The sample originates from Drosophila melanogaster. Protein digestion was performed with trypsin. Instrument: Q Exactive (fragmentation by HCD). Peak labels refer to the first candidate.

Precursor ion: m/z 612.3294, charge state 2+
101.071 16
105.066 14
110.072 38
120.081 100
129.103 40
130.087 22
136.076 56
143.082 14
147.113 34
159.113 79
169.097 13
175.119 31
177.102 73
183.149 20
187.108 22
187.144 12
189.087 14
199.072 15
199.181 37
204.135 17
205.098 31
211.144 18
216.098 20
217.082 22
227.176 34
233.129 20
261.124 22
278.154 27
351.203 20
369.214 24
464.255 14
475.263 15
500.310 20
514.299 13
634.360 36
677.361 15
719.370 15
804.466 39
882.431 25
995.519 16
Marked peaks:
101.071 immonium Q
120.081 immonium F
129.103 y1-H2O
130.087 y1-NH3
147.113 y1
177.102 a2
205.098 b2
261.124 y2-NH3
278.154 y2
464.255 y4
634.360 y6
804.466 y8
Peptide: GFSQGIGLSVMK
Certainty: 0.90
Alternative assignments: none found
PTMs: none | Theoretical neutral mass: 1222.6380 Da | Mass error: +5.1 ppm | Precursor neutral mass: 1222.644 Da | Order taken from the database: G1-F2, S3-Q4, G5-I6, G7-L8, S9-V10